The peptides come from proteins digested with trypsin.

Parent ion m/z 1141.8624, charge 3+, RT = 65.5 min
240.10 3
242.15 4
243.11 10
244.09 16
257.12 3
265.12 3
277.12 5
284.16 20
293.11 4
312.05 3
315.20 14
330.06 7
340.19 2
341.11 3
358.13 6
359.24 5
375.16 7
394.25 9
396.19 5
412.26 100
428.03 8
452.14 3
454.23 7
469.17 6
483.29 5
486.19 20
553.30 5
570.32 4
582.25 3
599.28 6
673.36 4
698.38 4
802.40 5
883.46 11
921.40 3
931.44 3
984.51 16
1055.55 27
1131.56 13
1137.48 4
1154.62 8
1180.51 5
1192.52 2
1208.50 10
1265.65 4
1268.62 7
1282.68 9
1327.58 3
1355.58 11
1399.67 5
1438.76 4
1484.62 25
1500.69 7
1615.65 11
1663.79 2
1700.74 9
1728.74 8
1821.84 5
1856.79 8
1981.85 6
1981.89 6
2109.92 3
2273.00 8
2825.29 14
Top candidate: DQNQIPELNVYQC[+57.0215]GTYTMHSLEEAQDIAR, probability 99%
Modified residues: carbamidomethylation on C13 | Molecular formula: C144H223N41O52S2 | Monoisotopic mass: 3422.5507 Da | Bonds covered: 17 of 28 | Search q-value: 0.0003 | Stretches of unproven order: D1-Q2, P6-V10, G14-T15, S20-L21, A24-D26, I27-R29
Annotation: 244.09 (b2); 340.19 (internal IPE); 341.11 (b3-NH3); 358.13 (b3); 359.24 (y3); 454.23 (internal PELN); 469.17 (b4-NH3); 486.19 (b4); 553.30 (internal PELNV); 582.25 (b5-NH3); 599.28 (b5); 673.36 (y6); 802.40 (y7); 931.44 (y8); 1131.56 (y10); 1268.62 (y11); 1399.67 (y12); 1500.69 (y13); 1663.79 (y14); 1821.84 (y16); 1981.89 (y17); 2109.92 (y18); 2273.00 (y19); 2825.29 (y24)